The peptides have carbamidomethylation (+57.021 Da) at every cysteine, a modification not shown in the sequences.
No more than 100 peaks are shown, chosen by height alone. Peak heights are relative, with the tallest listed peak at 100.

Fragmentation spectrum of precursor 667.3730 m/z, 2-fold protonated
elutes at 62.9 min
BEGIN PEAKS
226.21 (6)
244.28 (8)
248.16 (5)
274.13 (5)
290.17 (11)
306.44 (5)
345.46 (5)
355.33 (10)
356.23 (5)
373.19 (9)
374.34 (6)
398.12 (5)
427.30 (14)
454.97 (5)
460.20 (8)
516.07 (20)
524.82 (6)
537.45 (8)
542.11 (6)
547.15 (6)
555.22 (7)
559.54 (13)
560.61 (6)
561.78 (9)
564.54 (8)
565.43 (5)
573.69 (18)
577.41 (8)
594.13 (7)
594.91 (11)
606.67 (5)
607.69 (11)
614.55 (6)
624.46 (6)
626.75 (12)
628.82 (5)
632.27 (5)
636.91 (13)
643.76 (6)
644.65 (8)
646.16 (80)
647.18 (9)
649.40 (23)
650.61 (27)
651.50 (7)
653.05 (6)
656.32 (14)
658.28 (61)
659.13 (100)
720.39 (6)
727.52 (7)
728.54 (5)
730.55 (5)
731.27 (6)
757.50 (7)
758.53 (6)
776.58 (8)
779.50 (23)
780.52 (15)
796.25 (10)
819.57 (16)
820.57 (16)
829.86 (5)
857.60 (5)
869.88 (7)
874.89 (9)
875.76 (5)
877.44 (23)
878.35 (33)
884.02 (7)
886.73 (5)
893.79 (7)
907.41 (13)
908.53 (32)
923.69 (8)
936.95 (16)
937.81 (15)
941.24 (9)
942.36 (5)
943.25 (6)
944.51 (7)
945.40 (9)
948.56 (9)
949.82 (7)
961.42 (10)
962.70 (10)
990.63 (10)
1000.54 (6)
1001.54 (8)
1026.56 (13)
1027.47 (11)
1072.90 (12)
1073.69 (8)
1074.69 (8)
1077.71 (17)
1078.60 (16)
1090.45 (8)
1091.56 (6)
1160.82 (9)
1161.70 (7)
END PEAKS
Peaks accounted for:
b3-H2O or y3-H2O 355.33
b3 or y3 373.19
y4-NH3 427.30
y5 559.54
y5 iso1 560.61
y6 646.16
y6 iso1 647.18
precursor-H2O++ 658.28
b7-H2O 757.50
b9 or y9 961.42
b10 1074.69
Top hit: MIKVDTSDALLK
Estimated probability: 0.65
Measured neutral mass: 1332.731 Da

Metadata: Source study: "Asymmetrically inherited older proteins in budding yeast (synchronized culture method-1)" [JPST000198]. Sample source (organism): Saccharomyces cerevisiae. Recorded for this sample: material: mother cells; treatment: alpha-factor synchronization; time: one cell cycle after G1 release; fraction: fraction 10. Protease for the digest: trypsin. The instrument used was LTQ Orbitrap. Expect fragment mass errors of up to 0.5 m/z.